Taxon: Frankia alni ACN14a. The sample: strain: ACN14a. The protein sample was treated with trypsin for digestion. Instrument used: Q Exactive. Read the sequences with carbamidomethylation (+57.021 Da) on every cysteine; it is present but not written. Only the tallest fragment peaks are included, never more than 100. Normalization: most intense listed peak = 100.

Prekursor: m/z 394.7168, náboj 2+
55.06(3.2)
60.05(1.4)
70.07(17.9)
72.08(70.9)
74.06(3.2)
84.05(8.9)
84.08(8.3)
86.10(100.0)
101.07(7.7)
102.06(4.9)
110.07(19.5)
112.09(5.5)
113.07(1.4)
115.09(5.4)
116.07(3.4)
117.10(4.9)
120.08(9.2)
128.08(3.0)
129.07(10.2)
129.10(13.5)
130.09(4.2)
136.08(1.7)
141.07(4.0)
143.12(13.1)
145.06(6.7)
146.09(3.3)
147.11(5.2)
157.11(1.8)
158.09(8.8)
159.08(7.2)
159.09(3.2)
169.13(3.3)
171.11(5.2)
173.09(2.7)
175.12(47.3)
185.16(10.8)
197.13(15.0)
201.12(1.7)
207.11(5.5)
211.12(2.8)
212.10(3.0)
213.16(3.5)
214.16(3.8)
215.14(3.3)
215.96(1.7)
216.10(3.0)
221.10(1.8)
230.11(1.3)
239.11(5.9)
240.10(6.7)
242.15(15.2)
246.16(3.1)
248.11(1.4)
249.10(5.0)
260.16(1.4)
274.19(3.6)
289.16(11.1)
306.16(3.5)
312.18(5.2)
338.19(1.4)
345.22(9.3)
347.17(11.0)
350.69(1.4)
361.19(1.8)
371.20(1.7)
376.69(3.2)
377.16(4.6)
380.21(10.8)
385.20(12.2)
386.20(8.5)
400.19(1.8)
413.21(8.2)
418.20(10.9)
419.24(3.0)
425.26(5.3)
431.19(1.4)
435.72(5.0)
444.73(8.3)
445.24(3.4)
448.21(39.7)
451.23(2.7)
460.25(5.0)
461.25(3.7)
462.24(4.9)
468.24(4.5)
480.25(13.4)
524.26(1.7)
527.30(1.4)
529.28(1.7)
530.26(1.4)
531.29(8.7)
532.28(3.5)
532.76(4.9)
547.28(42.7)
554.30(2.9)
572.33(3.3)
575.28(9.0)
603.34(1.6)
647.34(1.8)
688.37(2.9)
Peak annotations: 86.10 [L/I immonium]; 72.08 [V immonium]; 175.12 [y1]; 547.28 [y5]; 448.21 [y4]; 242.15 [b3]; 143.12 [int(GI-CO)]; 347.17 [y3]; 185.16 [int(IV-CO)]; 129.07 [b2]; 158.09 [y1-NH3]; 386.20 [precursor-NH3^2]; 101.07 [a2]; 159.08 [int(TG)]; 112.09 [R-NH3 immonium]; 171.11 [int(GI)]; 141.07 [int(TG-H2O)]; 214.16 [a3]; 213.16 [int(IV)]; 74.06 [T immonium]; 216.10 [y4-NH3^2]; 157.11 [y1-H2O]; 529.28 [y5-H2O]; 201.12 [int(VT)]; 431.19 [y4-NH3]
Peptide: AGIVTGDR (strong)
Chemical formula: C32H57N11O12 | Calculated monoisotopic mass: 787.4188 Da | Error: +0.3 ppm | Intensity explained: 53% | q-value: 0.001
Likely also present: VQQHLDDAVR, 3+, precursor 394.21. Ions: 274.19 [y2]; 345.22 [y3]; 460.25 [y4]; 575.28 [y5]; 688.37 [y6]